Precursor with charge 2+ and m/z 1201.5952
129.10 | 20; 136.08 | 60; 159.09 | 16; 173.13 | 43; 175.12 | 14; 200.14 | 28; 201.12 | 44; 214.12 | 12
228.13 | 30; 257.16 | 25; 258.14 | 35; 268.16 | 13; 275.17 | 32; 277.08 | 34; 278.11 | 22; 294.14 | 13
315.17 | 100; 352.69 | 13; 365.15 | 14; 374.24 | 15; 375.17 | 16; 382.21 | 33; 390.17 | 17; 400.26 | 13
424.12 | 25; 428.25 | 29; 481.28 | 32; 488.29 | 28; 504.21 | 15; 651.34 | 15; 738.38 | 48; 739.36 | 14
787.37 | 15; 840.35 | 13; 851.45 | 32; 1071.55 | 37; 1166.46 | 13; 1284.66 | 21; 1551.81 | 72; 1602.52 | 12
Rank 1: SINLM(ox)EM(ox)PGLNVGYLSYNVQK
How sure: 0.99
Formula: C105H168N26O34S2; Theoretical neutral mass: 2401.1658 Da; Matched intensity: 87%; Bond coverage: 12 of 20; Observed mass: 2401.176 Da; Order not shown by the fragments: S1-I2, M5-M7, P8-L10, N11-V12, G13-Y14, Q20-K21
Marked peaks:
129.10 | 20 "y(1)-H2O"; 136.08 | 60 "Imm-Y"; 159.09 | 16 "?"; 173.13 | 43 "a(2)"; 175.12 | 14 "?"; 200.14 | 28 "internal IN-CO"; 201.12 | 44 "b(2)"; 214.12 | 12 "internal NV"
228.13 | 30 "internal IN"; 257.16 | 25 "y(2)-H2O"; 258.14 | 35 "y(2)-NH3"; 268.16 | 13 "internal PGL"; 275.17 | 32 "y(2)"; 277.08 | 34 "internal M(ox)E"; 278.11 | 22 "internal YN"; 294.14 | 13 "?"
315.17 | 100 "b(3)"; 352.69 | 13 "?"; 365.15 | 14 "?"; 374.24 | 15 "y(3)"; 375.17 | 16 "internal NLM(ox)"; 382.21 | 33 "internal PGLN"; 390.17 | 17 "internal LM(ox)E"; 400.26 | 13 "a(4)"
424.12 | 25 "internal M(ox)EM(ox)"; 428.25 | 29 "b(4)"; 481.28 | 32 "internal PGLNV"; 488.29 | 28 "y(4)"; 504.21 | 15 "?"; 651.34 | 15 "y(5)"; 738.38 | 48 "y(6)"; 739.36 | 14 "?"
787.37 | 15 "b(7)-CH4SO"; 840.35 | 13 "?"; 851.45 | 32 "y(7)"; 1071.55 | 37 "y(9)"; 1166.46 | 13 "?"; 1284.66 | 21 "y(11)"; 1551.81 | 72 "y(14)"; 1602.52 | 12 "?"

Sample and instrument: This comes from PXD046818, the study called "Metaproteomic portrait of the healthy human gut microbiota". Conditions of this sample: organism: human gut metagenome; material: feces; clinical group: healthy. The protease used was trypsin. Instrument and fragmentation method: orbitrap, HCD.